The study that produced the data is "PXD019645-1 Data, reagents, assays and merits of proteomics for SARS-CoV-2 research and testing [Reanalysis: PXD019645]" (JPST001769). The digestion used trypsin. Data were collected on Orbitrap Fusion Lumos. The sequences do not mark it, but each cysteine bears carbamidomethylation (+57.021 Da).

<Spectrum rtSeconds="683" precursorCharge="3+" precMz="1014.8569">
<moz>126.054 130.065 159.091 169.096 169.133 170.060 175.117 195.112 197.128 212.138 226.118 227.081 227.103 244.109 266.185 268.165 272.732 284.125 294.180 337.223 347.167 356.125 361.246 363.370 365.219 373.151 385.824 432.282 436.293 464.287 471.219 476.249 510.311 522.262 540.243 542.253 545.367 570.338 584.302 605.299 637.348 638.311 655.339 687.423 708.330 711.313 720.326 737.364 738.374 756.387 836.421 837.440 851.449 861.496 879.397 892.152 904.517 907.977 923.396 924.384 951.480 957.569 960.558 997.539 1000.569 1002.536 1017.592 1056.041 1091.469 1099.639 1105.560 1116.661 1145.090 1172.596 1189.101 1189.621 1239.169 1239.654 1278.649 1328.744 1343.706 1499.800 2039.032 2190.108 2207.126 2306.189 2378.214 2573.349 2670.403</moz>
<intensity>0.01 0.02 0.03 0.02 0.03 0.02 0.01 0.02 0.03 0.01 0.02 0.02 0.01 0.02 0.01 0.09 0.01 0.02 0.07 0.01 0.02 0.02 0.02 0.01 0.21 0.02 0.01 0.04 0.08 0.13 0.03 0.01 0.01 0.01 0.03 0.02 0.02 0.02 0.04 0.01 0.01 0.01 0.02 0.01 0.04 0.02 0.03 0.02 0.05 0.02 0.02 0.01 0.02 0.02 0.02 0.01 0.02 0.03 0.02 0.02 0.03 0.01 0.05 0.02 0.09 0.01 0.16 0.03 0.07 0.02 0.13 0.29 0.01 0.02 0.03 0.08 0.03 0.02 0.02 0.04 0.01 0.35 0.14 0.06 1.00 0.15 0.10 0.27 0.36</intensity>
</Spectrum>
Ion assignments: y1 +R at 175.117 | y5 at 570.338 | y9 at 1017.592 | y10 +V at 1116.661 | y12 +PD at 1328.744 | y14 +GN at 1499.800 | y19 at 2039.032 | y21 +PA at 2207.126 | y22 +V at 2306.189 | y23^2 +A at 1189.101 | y25 +PV at 2573.349 | y26 +P at 2670.403 | b2 +WG at 244.109 | b3 +E at 373.151 | b7 at 737.364 | b8 +V at 836.421 | y9-17 at 1000.569 | y10-17 at 1099.639 | y21-17 at 2190.108 | y22-17^2 at 1145.090 | y25-17^2 at 1278.649 | int PA at 169.096 | int PV-28 at 169.133 | int PP at 195.112 | int PV at 197.128 | int PQ at 226.118 | int EP at 227.103 | int PVA at 268.165 | int GEP at 284.125 | int PPV at 294.180 | int PPVA at 365.219 | int PPVAV at 464.287 | int PAPQQ at 522.262 | int PQQAD at 540.243 | immonium W at 159.091
Match: WGEPPVAVPAPQQADGNPDVPPPRPLQGR (confidence 90%)
Elemental formula: C136H208N40O40
Explained intensity: 72%
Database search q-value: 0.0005
Neutral mass: 3041.549 Da